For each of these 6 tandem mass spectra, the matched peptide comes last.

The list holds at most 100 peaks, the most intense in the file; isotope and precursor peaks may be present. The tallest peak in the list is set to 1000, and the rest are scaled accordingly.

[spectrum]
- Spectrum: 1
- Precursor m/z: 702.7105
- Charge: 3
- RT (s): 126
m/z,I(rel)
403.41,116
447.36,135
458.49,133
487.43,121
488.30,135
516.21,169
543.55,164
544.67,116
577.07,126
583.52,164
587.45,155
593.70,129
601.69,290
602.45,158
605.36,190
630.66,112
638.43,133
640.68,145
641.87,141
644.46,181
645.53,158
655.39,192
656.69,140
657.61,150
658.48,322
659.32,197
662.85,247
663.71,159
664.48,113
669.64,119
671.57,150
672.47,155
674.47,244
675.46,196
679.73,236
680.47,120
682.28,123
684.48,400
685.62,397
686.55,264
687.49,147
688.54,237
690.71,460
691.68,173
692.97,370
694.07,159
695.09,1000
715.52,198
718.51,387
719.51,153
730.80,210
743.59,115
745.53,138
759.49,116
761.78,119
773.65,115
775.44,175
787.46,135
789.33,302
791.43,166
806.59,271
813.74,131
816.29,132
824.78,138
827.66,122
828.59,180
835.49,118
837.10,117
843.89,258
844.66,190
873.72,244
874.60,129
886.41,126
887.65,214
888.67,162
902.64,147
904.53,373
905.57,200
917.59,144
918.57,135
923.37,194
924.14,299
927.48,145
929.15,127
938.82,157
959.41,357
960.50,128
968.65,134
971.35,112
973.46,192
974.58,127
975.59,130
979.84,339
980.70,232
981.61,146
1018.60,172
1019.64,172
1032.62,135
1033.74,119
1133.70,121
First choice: VAESGYIAIALNDTTEVVIK
Chance of being right: 99%
Other contenders: none found
Ions assigned: 458.49 [y4], 488.30 [b10²⁺], 587.45 [y5], 658.48 [y12²⁺], 688.54 [y6], 789.33 [y7], 791.43 [b8], 904.53 [y8 or b9], 924.14 [b18²⁺], 968.65 [y18²⁺], 975.59 [b10], 1018.60 [y9]

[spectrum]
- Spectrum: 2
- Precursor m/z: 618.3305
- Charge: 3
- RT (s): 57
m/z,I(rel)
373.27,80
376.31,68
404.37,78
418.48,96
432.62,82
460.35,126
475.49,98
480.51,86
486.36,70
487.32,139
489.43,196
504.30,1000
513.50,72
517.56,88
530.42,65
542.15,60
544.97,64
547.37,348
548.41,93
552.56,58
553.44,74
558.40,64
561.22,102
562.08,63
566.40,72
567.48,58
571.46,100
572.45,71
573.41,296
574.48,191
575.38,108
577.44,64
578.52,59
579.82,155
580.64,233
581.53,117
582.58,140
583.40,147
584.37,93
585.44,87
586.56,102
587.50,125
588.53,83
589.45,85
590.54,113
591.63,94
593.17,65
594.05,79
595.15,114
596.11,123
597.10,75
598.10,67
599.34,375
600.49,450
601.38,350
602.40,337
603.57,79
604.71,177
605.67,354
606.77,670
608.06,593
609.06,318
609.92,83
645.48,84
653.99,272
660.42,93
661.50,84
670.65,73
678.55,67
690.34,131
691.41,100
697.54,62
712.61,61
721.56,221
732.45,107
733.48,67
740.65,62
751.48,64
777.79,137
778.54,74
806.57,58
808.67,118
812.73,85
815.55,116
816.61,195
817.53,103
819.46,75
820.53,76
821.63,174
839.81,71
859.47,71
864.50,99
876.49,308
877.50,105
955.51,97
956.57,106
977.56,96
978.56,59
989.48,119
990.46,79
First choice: NPSITTHLLGSNASSVVR
Chance of being right: 99%
Other contenders: none found
Ions assigned: 373.27 [y3], 460.35 [y4], 489.43 [b9²⁺], 547.37 [y5], 548.41 [y5 isotope], 561.22 [b11²⁺], 653.99 [b13²⁺], 697.54 [b14²⁺], 721.56 [y14²⁺], 732.45 [y7], 751.48 [b7], 819.46 [y8], 821.63 [y16²⁺], 864.50 [b8], 876.49 [y9], 877.50 [y9 isotope], 977.56 [b9], 978.56 [b9 isotope], 989.48 [y10], 990.46 [y10 isotope]

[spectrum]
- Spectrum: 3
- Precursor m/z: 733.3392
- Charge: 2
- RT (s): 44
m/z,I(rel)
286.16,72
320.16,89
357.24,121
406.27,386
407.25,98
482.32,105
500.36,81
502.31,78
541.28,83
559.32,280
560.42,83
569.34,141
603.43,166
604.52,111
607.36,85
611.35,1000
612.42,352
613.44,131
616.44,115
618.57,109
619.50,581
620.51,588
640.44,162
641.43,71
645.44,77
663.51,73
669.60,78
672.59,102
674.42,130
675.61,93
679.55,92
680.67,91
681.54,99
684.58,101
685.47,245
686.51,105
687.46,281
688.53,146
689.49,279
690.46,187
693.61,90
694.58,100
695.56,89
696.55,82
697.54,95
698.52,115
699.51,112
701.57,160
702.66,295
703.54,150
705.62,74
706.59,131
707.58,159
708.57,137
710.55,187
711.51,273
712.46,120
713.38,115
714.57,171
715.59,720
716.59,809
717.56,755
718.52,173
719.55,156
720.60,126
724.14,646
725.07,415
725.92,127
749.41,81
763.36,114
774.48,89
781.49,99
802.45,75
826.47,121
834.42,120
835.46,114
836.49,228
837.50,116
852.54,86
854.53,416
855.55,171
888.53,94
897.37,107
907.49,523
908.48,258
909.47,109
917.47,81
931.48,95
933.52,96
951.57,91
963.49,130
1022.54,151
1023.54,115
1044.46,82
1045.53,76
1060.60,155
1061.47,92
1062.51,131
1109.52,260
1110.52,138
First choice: DLGASDPGLASGDYK
Chance of being right: 99%
Other contenders: none found
Ions assigned: 286.16 [b3], 357.24 [b4], 482.32 [y4], 541.28 [b6-H2O], 559.32 [b6], 560.42 [b6 isotope], 569.34 [y5], 619.50 [y13²⁺], 640.44 [y6], 641.43 [y6 isotope], 724.14 [precursor-H2O²⁺], 826.47 [b9], 897.37 [b10], 907.49 [y9], 908.48 [y9 isotope], 1022.54 [y10], 1109.52 [y11], 1110.52 [y11 isotope]

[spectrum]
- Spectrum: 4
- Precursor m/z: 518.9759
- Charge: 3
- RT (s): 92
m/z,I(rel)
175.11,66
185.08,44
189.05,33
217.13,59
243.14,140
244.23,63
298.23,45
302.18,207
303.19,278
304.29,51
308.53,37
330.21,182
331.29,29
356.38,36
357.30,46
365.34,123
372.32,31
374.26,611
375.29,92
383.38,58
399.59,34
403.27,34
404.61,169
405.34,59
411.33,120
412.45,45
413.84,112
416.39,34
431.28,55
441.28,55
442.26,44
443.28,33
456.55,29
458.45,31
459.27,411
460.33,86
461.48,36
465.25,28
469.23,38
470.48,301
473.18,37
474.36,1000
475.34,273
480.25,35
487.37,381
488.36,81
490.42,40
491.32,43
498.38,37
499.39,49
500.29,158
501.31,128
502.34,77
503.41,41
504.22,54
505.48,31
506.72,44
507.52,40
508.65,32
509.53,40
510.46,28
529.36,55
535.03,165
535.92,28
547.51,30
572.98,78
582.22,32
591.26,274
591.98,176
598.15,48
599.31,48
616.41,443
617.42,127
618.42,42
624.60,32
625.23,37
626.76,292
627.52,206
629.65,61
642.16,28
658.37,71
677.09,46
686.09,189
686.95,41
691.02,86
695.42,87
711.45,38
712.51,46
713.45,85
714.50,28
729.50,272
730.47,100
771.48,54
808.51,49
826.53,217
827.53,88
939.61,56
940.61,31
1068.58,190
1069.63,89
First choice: IALLSQSLLELAQR
Chance of being right: 99%
Other contenders: none found
Ions assigned: 175.11 [y1], 185.08 [b2], 298.23 [b3], 303.19 [y2], 365.34 [y6²⁺], 374.26 [y3], 375.29 [y3 isotope], 411.33 [b4], 412.45 [b4 isotope], 413.84 [b8²⁺], 470.48 [b9²⁺], 487.37 [y4], 488.36 [y4 isotope], 498.38 [b5], 529.36 [y9²⁺], 535.03 [b10²⁺], 572.98 [y10²⁺], 591.26 [b11²⁺], 616.41 [y5], 617.42 [y5 isotope], 686.09 [y12²⁺], 691.02 [b13²⁺], 695.42 [b7-H2O], 711.45 [y6-H2O], 713.45 [b7], 714.50 [b7 isotope], 729.50 [y6], 730.47 [y6 isotope], 808.51 [b8-H2O], 826.53 [b8], 827.53 [b8 isotope], 939.61 [b9], 940.61 [b9 isotope], 1068.58 [b10], 1069.63 [b10 isotope]

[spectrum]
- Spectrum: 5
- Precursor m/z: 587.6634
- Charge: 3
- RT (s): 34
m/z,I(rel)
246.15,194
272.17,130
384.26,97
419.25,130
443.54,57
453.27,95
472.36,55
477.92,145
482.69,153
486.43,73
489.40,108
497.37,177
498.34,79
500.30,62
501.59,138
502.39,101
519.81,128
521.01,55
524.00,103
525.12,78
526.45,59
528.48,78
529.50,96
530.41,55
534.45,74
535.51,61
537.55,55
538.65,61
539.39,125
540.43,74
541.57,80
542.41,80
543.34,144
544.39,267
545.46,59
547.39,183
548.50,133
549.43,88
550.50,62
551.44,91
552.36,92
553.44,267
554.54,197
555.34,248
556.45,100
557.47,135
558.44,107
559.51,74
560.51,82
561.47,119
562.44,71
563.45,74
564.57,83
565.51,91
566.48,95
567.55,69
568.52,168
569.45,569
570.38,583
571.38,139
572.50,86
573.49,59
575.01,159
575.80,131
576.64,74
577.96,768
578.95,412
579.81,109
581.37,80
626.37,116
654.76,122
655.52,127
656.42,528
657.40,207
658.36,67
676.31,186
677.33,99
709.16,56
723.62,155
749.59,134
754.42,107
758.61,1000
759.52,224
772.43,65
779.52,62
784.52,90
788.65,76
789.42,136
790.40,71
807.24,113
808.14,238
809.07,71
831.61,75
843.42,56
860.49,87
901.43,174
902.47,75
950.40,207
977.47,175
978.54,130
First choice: VSEHKPEAVKPLAEVK
Chance of being right: 99%
Other contenders: none found
Ions assigned: 246.15 [y2], 453.27 [b4], 477.92 [y9²⁺], 489.40 [b9²⁺], 553.44 [b10²⁺], 581.37 [b5], 656.42 [y6], 657.40 [y6 isotope], 723.62 [y13²⁺], 758.61 [b14²⁺], 784.52 [y7], 807.24 [b7], 808.14 [b15²⁺], 831.61 [y15²⁺], 977.47 [b9], 978.54 [b9 isotope]

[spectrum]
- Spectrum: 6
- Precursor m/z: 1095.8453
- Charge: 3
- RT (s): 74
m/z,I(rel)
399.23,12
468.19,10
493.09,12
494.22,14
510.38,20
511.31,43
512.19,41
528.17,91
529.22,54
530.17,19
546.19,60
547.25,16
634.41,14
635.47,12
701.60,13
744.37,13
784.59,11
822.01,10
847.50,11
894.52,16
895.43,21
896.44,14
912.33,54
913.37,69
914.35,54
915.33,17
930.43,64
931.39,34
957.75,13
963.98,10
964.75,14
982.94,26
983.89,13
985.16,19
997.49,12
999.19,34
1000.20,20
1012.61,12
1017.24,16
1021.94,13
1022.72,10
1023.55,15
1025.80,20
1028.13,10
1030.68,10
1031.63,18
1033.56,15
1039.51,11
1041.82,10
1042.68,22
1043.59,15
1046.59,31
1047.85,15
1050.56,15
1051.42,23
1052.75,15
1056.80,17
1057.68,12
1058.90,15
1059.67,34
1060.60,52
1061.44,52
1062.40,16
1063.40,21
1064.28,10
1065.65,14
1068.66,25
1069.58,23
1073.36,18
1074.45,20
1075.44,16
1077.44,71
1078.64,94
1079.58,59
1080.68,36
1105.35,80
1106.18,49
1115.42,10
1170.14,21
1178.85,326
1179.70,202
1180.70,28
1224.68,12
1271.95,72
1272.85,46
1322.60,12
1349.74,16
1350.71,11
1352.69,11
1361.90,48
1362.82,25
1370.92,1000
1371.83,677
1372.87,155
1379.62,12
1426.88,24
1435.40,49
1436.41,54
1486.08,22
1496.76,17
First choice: SNNTEPTWFPDSQTLAFTSDQAGRPQVYK
Chance of being right: 99%
Other contenders: none found
Ions assigned: 528.17 [b5-H2O], 546.19 [b5], 547.25 [b5 isotope], 895.43 [b16²⁺], 912.33 [b8-H2O], 913.37 [b8-NH3], 930.43 [b8], 931.39 [b8 isotope], 999.19 [y18²⁺], 1046.59 [y9], 1077.44 [b9], 1105.35 [y20²⁺], 1178.85 [y21²⁺], 1271.95 [y22²⁺], 1370.92 [y24²⁺], 1435.40 [y25²⁺]

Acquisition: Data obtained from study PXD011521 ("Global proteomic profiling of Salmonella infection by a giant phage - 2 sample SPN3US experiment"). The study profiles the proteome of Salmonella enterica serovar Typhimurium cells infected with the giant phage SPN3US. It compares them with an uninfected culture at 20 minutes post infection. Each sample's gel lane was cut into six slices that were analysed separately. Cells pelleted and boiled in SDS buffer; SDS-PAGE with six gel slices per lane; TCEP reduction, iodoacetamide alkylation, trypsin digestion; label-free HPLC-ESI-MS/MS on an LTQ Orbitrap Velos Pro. The peptides result from digestion with trypsin. The instrument used was LTQ Orbitrap Velos. Fragments were measured at unit resolution, so match them within 0.5 m/z.